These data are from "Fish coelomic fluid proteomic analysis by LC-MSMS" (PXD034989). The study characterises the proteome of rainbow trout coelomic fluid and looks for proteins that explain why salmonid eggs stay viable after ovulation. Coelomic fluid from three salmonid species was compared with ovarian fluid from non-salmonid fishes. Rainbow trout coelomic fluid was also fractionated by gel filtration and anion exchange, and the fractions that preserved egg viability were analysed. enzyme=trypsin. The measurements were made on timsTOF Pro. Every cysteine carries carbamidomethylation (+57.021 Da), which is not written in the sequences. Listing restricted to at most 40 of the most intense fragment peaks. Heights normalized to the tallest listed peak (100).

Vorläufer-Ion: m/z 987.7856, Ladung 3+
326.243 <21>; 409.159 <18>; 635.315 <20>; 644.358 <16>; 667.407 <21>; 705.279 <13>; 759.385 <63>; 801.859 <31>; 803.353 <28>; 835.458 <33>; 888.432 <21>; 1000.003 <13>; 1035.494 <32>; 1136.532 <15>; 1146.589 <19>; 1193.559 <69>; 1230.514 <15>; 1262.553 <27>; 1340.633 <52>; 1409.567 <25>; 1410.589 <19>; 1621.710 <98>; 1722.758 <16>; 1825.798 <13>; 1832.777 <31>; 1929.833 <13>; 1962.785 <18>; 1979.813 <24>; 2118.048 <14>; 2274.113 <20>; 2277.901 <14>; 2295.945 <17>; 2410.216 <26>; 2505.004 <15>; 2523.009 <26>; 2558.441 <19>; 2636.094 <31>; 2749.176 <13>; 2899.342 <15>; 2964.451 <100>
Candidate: VIILNNWEM(ox)CANM(ox)FGTFEDTIDPAK
ID confidence: confident
Mods: oxidation on M9 and oxidation on M13 | Chemical formula: C130H197N31O42S3 | Monoisotopic mass: 2960.3395 Da | Mass error: -1.5 ppm | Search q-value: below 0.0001 | Protein match: Plasma retinol-binding protein II (LOC113056373, A0A6P6L332) | Position in protein: 87-111 | Precursor neutral mass: 2960.335 Da | Order taken from the database: V1-I2, W7-E8, C10-M13, T20-K25
Fragment assignments: {"b3": 326.243, "y6": 644.358, "b6": 667.407, "y7": 759.385, "y8": 888.432, "y9": 1035.494, "y10": 1136.532, "y11": 1193.559, "y12": 1340.633, "b13": 1621.710, "b15": 1825.798, "y16": 1832.777, "y17-17": 1962.785, "y17": 1979.813, "y19-17": 2277.901, "y21-18": 2505.004, "y21": 2523.009, "y22": 2636.094, "y23": 2749.176}